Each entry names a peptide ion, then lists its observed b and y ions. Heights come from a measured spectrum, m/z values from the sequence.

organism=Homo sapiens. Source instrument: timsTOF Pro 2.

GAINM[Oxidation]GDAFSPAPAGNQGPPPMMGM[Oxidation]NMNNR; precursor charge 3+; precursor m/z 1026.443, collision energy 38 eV
534.245 84 y_4
648.288 69 y_5
703.296 62 y_12^2
746.314 13 b_8
852.345 45 y_7
893.382 37 b_9
965.413 39 y_18^2
980.414 91 b_10
1077.467 50 b_11
1092.974 67 y_21^2
1166.508 62 y_22^2
1211.479 74 y_10
1288.051 100 y_25^2
1405.584 38 y_12

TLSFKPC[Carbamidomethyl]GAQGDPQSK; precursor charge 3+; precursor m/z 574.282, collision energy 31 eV
380.185 71 y_7^2
574.283 71 y_5
631.305 45 y_6
636.804 49 y_12^2
710.338 61 y_13^2
753.854 100 y_14^2
810.396 49 y_15^2

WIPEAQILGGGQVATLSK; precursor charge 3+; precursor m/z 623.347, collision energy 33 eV
300.171 72 b_2
397.223 42 b_3
515.798 55 y_11^2
519.314 61 y_5
597.303 90 b_5
618.382 30 y_6
725.362 100 b_6
746.441 32 y_7
784.936 48 y_16^2
838.446 46 b_7
841.478 37 y_17^2
860.484 26 y_9
917.505 29 y_10
1030.589 30 y_11
1342.769 9 y_14

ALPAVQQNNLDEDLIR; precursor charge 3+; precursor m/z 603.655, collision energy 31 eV
288.203 59 y_2
353.218 59 b_4
401.287 100 y_3
437.237 77 y_7^2
452.287 91 b_5
516.314 33 y_4
645.357 81 y_5
760.384 50 y_6
764.392 41 y_13^2
812.918 100 y_14^2
873.468 82 y_7
987.511 45 y_8

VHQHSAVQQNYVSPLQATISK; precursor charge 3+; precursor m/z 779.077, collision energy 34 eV
234.145 33 y_2
237.135 42 b_2
365.193 31 b_3
380.198 46 b_7^2
429.258 27 y_8^2
444.228 24 b_8^2
448.277 17 y_4
472.774 39 y_9^2
502.252 22 b_4
508.257 30 b_9^2
519.314 23 y_5
565.279 34 b_10^2
589.284 27 b_5
646.810 70 b_11^2
647.372 37 y_6
660.321 34 b_6
696.344 100 b_12^2
724.891 6 y_13^2
739.860 38 b_13^2
759.390 28 b_7
788.387 30 b_14^2
788.920 34 y_14^2
844.929 24 b_15^2
857.509 63 y_8
887.448 34 b_8
944.541 27 y_9
1015.507 9 b_9
1043.609 35 y_10
1129.550 23 b_10
1206.673 6 y_11
1292.613 19 b_11
1320.716 3 y_12
1391.682 16 b_12

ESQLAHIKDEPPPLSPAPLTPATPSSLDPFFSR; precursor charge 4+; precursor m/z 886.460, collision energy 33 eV
576.788 100 y_10^2
653.341 70 y_5
881.452 25 y_7
968.484 30 y_8
1196.131 33 b_23^2
1324.653 76 y_12

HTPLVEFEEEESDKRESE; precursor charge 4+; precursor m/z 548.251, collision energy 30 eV
239.114 81 b_2
274.663 53 b_5^2
382.183 59 y_6^2
425.699 63 y_7^2
449.251 97 b_4
520.236 62 y_4
548.319 41 b_5
554.741 45 y_9^2
619.263 77 y_10^2
648.331 42 y_5
677.362 70 b_6
683.784 100 y_11^2
757.318 91 y_12^2
763.358 41 y_6
821.839 79 y_13^2
824.430 58 b_7
850.390 37 y_7
953.473 9 b_8
978.453 18 b_16^2
979.433 49 y_8
1108.475 37 y_9
1237.518 28 y_10
1366.560 25 y_11